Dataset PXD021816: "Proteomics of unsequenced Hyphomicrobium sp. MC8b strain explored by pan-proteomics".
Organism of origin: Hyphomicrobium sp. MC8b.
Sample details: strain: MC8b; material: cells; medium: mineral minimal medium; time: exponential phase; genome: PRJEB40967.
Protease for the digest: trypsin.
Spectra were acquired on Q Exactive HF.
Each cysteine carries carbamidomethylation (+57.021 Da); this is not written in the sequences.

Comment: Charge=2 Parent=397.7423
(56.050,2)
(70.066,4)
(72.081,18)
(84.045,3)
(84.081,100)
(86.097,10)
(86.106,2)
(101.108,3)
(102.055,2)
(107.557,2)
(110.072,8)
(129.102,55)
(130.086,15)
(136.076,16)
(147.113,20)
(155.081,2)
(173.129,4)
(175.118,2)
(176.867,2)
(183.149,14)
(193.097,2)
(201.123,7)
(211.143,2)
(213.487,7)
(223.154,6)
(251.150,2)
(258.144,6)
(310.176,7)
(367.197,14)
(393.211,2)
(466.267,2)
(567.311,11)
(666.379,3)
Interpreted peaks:
ion	m/z
y1 +K	147.113
y2 +Y	310.176
y3 +G	367.197
y4 +V	466.267
y5 +T	567.311
y6 +V	666.379
y1-H2O	129.102
y1-NH3	130.086
b2-NH3	211.143
a1	101.108
internal TVG	258.144
immonium V	72.081
immonium K-NH3	84.081
immonium Y	136.076
Possible peptides: {"KVTVGYK": "99%"}
Elemental formula: C37H63N9O10; Calculated mass: 793.4698 Da; Intensity explained: 77%; Bond coverage: 6 of 6; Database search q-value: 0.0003; Precursor neutral mass: 793.470 Da